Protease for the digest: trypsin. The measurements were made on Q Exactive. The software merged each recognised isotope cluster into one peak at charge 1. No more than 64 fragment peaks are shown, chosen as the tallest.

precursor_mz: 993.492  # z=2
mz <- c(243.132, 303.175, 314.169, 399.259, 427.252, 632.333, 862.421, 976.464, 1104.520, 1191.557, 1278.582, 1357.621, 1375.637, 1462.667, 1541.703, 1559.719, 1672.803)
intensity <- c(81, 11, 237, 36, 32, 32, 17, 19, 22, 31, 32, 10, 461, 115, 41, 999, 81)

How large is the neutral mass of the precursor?
The neutral mass is 1984.969 Da, from (m/z − 1.00728) × 2.

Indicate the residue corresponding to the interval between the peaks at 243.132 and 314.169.
The observed gap, 71.037, agrees with the residue mass of alanine (A), 71.037.

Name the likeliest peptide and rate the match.
IEALPSPSSGANTESEIQR, secure, 99%

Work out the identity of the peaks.
243.132 (b2) | 303.175 (y2) | 314.169 (b3) | 399.259 (a4) | 427.252 (b4) | 632.333 (y5) | 862.421 (y7) | 976.464 (y8) | 1104.520 (y10) | 1191.557 (y11) | 1278.582 (y12) | 1357.621 (y13-H2O) | 1375.637 (y13) | 1462.667 (y14) | 1541.703 (y15-H2O) | 1559.719 (y15) | 1672.803 (y16)